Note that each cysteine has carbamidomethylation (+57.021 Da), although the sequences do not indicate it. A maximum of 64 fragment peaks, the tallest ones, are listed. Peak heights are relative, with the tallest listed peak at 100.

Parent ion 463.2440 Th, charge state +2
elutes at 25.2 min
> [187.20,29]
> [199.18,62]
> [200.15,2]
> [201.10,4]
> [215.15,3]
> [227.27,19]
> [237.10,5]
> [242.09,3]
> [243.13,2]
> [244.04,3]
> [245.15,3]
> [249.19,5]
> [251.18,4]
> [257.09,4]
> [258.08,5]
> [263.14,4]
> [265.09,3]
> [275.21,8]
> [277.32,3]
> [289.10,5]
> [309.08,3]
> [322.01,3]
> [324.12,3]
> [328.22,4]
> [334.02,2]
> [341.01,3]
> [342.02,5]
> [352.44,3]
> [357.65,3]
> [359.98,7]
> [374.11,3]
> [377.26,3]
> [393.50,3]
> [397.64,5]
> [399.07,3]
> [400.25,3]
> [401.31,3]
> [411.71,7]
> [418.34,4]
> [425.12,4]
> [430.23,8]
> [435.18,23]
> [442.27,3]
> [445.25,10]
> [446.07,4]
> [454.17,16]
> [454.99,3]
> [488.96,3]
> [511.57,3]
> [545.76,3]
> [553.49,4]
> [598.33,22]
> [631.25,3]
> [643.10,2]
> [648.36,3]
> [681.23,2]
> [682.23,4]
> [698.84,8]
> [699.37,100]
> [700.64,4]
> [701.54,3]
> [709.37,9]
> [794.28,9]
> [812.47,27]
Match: LLTYCQK (very high, 99%)
Explained intensity: 53%
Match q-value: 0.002
Protein: Anaphase-promoting complex subunit 5 (Anapc5, Q8BTZ4)
Residues the ladder does not order: Q6-K7
Identified fragments: 199.18 = a2, 227.27 = b2, 275.21 = y2, 328.22 = b3, 435.18 = y3, 454.17 = precursor-H2O++, 598.33 = y4, 699.37 = y5, 812.47 = y6

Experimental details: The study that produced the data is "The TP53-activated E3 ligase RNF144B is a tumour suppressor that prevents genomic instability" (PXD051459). The sample was prepared from Mus musculus. Sample details: material: oncogene-expressing (E1A, HRas G12V) mouse embryonic fibroblasts; genotype: Rnf144b knockdown (shRNA); medium: DMEM with 10% FBS. Cleavage enzyme: trypsin. Fragmentation was carried out by HCD, with Orbitrap Eclipse as the instrument. Fragment m/z values are accurate only to about 0.5.